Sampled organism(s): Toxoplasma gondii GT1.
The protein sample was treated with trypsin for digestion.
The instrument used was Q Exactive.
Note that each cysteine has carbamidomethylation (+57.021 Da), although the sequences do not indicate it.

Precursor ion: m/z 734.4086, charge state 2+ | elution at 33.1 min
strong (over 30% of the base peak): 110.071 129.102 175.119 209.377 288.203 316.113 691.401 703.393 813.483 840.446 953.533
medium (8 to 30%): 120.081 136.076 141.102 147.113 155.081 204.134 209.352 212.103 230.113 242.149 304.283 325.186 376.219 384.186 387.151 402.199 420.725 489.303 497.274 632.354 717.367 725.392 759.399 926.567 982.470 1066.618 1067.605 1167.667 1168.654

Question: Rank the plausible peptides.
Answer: {"ATQTLLHAATVWR": 0.99}

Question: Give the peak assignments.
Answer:
imm(H) 110.07
b2-H2O 155.08
y1 175.12
internal-TQ-H2O 212.10
internal-TQ 230.11
b4-H2O 384.19
b4 402.20
y7++ 420.73
b5-H2O 497.27
y5 632.35
y6 703.39
y7 840.45
y8 953.53
y9 1066.62
y10 1167.67